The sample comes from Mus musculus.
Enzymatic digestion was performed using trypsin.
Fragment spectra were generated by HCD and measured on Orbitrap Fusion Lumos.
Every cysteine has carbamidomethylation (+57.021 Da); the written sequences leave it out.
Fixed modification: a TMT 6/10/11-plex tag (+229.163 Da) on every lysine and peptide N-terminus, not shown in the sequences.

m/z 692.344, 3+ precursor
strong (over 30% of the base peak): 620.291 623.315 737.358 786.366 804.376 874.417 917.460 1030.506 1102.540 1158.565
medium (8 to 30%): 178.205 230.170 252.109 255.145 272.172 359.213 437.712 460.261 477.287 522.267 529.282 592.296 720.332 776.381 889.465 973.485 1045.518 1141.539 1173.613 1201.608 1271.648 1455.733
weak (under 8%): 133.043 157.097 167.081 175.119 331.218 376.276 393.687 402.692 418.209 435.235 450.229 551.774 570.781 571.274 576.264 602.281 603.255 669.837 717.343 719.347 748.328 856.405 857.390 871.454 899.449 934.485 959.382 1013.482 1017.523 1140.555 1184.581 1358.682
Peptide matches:
- ETCPSLQGVHNTSYPR (0.99)
Chemical formula: C85[13C]4H140N25[15N]O29S
Backbone bonds with an ion: 15 of 15
Peaks accounted for:
ion	m/z
imm C(cam)	133.043
GV internal	157.097
y_1	175.119
tag ion	230.170
HN internal	252.109
y_2-NH3	255.145
y_2	272.172
a_1	331.218
b_1	359.213
y_3-NH3	418.209
y_3	435.235
y_7^2+	437.712
b_2	460.261
y_4	522.267
y_10-H2O^2+	570.781
y_10-NH3^2+	571.274
a_3	592.296
b_3-H2O	602.281
b_3	620.291
y_5	623.315
b_10^2+	669.837
b_4	717.343
y_6-H2O	719.347
y_6-NH3	720.332
y_6	737.358
a_5	776.381
b_5-H2O	786.366
b_5	804.376
y_7-H2O	856.405
y_7-NH3	857.390
y_7	874.417
a_6	889.465
b_6-H2O	899.449
b_6	917.460
y_8	973.485
y_9-NH3	1013.482
a_7	1017.523
y_9	1030.506
b_7	1045.518
b_8	1102.540
y_10-H2O	1140.555
y_10-NH3	1141.539
y_10	1158.565
a_9	1173.613
b_9-NH3	1184.581
b_9	1201.608
y_11	1271.648
y_12	1358.682
y_13	1455.733